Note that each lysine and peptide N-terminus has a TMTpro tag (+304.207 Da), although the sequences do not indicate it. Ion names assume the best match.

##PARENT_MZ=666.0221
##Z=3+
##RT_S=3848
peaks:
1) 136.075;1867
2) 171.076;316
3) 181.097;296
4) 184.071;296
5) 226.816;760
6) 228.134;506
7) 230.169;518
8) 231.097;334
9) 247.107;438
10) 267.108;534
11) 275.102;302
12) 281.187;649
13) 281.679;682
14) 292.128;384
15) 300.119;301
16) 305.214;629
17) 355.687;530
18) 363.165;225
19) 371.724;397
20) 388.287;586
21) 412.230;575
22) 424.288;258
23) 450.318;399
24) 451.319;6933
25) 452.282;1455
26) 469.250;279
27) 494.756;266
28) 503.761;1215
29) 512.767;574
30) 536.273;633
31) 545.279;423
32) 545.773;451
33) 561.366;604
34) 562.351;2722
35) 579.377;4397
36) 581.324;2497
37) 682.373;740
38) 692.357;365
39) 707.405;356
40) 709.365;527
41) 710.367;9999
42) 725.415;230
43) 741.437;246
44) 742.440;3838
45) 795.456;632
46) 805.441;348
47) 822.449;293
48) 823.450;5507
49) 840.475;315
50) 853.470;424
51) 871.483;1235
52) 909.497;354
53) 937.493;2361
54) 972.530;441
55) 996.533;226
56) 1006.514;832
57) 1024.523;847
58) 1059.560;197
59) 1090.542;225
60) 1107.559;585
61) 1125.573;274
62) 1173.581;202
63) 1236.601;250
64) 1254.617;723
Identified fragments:
| m/z | ion |
|---|---|
| 136.08 | immonium Y |
| 228.13 | internal LN |
| 231.10 | internal TE |
| 281.68 | y_2-NH3++ |
| 292.13 | internal YQ |
| 305.21 | whole tag |
| 371.72 | y_3++ |
| 424.29 | a_1 |
| 451.32 | y_1 |
| 452.28 | b_1 |
| 561.37 | y_2-H2O |
| 562.35 | y_2-NH3 |
| 579.38 | y_2 |
| 581.32 | b_2 |
| 682.37 | a_3 |
| 692.36 | b_3-H2O |
| 710.37 | b_3 |
| 725.42 | y_3-NH3 |
| 742.44 | y_3 |
| 795.46 | a_4 |
| 805.44 | b_4-H2O |
| 823.45 | b_4 |
| 853.47 | y_4-H2O |
| 871.48 | y_4 |
| 909.50 | a_5 |
| 937.49 | b_5 |
| 972.53 | y_5 |
| 996.53 | a_6 |
| 1006.51 | b_6-H2O |
| 1024.52 | b_6 |
| 1059.56 | y_6 |
| 1107.56 | b_7-H2O |
| 1125.57 | b_7 |
| 1236.60 | b_8-H2O |
| 1254.62 | b_8 |
Putative peptide: FEELNSTEYQK
Posterior probability: 99%
Alternatives: -
Modifications: only the fixed ones
Elemental formula: C77[13C]14H140N16[15N]4O29
Monoisotopic mass: 1995.0446 Da
Mass error: -0.1 ppm
Matched intensity: 81%
Cleavages seen: 10 of 10
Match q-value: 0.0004
Residues the ladder does not order: none

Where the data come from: Proteolysis: trypsin. These spectra were measured on Orbitrap Fusion Lumos.